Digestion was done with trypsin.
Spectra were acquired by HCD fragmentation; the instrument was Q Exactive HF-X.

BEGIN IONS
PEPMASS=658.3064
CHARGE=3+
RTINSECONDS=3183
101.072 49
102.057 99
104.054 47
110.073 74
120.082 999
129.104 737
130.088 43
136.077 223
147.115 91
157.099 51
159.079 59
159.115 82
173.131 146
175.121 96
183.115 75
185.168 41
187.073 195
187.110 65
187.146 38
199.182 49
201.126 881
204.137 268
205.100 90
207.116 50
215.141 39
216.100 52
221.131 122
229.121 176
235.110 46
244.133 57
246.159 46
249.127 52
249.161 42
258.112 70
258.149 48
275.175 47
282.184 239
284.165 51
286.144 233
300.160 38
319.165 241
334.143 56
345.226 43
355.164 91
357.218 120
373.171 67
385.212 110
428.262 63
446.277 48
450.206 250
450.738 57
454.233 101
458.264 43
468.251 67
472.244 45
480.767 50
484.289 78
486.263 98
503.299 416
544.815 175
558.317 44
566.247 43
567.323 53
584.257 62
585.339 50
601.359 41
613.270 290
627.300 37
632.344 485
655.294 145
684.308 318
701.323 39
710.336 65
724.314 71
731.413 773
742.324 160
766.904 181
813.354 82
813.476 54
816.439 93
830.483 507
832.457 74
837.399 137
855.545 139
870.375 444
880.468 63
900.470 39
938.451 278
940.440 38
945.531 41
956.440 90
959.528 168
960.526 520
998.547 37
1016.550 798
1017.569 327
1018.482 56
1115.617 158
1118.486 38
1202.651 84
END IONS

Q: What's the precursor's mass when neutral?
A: 1971.897 Da. Working: subtract the proton mass 1.00728 from the m/z, then multiply by 3.

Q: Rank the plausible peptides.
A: {"DIMSHASLTFGEAYMDGK": "secure, 99%"}

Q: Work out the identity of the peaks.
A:
102.057 → immonium E
104.054 → immonium M
110.073 → immonium H
120.082 → immonium F
129.104 → y1-H2O
130.088 → y1-NH3
136.077 → immonium Y
147.115 → y1
187.110 → y2-NH3
201.126 → a2
204.137 → y2
229.121 → b2
258.112 → int. GEA
319.165 → y3
334.143 → y6-NH3^2
450.206 → y4
566.247 → b5-H2O
584.257 → b5
613.270 → y5
627.300 → a6
655.294 → b6
684.308 → y6
724.314 → b7-H2O
742.324 → b7
813.354 → y7
837.399 → b8-H2O
870.375 → y8
938.451 → b9-H2O
1118.486 → y10
Another precursor seems to contribute: LSVGEVVEGTVAR [z=2] - y1 175.121, y2 246.159, y3 345.226, b4 357.218, y4 446.277, b5 486.263, y5 503.299, y6 632.344, y7 731.413, y8 830.483, y9 959.528, y10 1016.550, y11 1115.617, y12 1202.651